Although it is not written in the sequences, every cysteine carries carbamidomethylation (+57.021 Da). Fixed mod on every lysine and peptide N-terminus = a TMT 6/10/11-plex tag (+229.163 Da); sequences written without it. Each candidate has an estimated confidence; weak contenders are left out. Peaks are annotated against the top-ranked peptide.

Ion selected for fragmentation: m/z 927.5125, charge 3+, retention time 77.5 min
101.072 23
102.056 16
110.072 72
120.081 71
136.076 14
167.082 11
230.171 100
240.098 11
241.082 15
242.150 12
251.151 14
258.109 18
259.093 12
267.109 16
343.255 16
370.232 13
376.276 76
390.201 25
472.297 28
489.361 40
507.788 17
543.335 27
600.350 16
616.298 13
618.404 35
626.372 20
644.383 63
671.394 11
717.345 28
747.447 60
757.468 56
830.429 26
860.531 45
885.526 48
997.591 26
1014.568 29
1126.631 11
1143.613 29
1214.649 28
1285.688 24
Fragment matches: 101.07 is Q immonium; 102.06 is E immonium; 110.07 is H immonium; 230.17 is cleaved tag; 240.10 is int(QE-H2O); 241.08 is int(EE-H2O); 242.15 is int(LQ); 251.15 is int(HL); 258.11 is int(QE); 259.09 is int(EE); 267.11 is int(EH); 343.26 is b1; 376.28 is y1; 472.30 is b2; 489.36 is y2; 543.34 is b3; 618.40 is y3; 626.37 is b4-H2O; 644.38 is b4; 747.45 is y4; 757.47 is b5; 860.53 is y5; 885.53 is b6; 997.59 is y6; 1014.57 is b7; 1126.63 is y7; 1143.61 is b8; 1214.65 is b9; 1285.69 is b10
Putative peptide: LEATLQEEAAIQQEHLEELK
Confidence: firm, 99%
Lower-ranked matches: none
Modifications: only the fixed ones | Theoretical neutral mass: 2779.5009 Da | Precursor mass error: +5.3 ppm | Backbone bonds with an ion: 17 of 19 | Organism: Mus musculus | Precursor neutral mass: 2779.516 Da

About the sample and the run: The sample material stems from Mus musculus. Conditions of this sample: material: skeletal muscle. Proteins were digested with trypsin. Measured on Q Exactive HF.